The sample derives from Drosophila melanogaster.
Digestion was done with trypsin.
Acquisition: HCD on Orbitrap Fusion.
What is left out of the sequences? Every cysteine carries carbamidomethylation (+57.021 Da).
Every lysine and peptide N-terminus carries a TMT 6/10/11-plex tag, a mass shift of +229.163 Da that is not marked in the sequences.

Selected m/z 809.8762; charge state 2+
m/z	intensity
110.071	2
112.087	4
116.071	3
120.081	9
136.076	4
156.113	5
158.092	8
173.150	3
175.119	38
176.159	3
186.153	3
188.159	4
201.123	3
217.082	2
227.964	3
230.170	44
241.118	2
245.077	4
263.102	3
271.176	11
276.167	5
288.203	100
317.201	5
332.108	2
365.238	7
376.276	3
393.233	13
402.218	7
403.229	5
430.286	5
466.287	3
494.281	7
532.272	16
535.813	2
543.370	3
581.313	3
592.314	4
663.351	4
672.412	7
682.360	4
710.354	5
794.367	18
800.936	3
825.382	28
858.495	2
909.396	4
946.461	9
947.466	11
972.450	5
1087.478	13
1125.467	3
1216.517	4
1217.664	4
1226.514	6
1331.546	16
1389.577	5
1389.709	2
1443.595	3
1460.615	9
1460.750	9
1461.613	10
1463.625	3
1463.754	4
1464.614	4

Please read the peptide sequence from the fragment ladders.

The precursor sits at m/z 809.8762 with charge 2+, so the neutral mass is 1617.738 Da.

y series, read from the C-terminus, starting from water plus a proton (19.018):
y1 175.119: +156.101 = R
y2 288.203: +113.084 = L/I
y3 403.229: +115.026 = D
y4 532.272: +129.043 = E
y6 794.367: +262.095 = a gap (could be D + F, or M + M, in either order)
y7 909.396: +115.029 = D
y9 1125.467: +216.071 = a gap (could be D + T, or E + S, in either order)
y10 1226.514: +101.047 = T
Step from the last y ion to MH+: 392.23 = Y with the terminal +229.16

b ladder from the N-terminus, baseline proton = 1.007:
b1 393.233: +392.226 = Y with the terminal +229.16
b2 494.281: +101.048 = T
b3 581.313: +87.032 = S
b4 710.354: +129.041 = E
b5 825.382: +115.028 = D
b6 972.450: +147.068 = F
b7 1087.478: +115.028 = D
b8 1216.517: +129.039 = E
b9 1331.546: +115.029 = D
Last b -> MH+ - H2O (whole peptide): 269.19 = a gap (could be L/I + R, in either order)

Matched peptide: YTSEDFDEDLR. Calculated mass: 1617.736 Da. The masses do not tell L from I, so that choice is not read from the ladders.

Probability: 0.99
Peak annotations: 175.119 (y1), 288.203 (y2), 403.229 (y3), 532.272 (y4), 794.367 (y6), 909.396 (y7), 1125.467 (y9), 1226.514 (y10), 393.233 (b1), 494.281 (b2), 581.313 (b3), 710.354 (b4), 825.382 (b5), 972.450 (b6), 1087.478 (b7), 1216.517 (b8), 1331.546 (b9), 158.092 (y1-NH3), 271.176 (y2-NH3), 365.238 (a1), 466.287 (a2), 682.360 (a4), 217.082 (int. SE), 245.077 (int. ED), 263.102 (int. DF), 332.108 (int. SED), 112.087 (immonium R-NH3), 120.081 (immonium F), 136.076 (immonium Y), 230.170 (intact tag)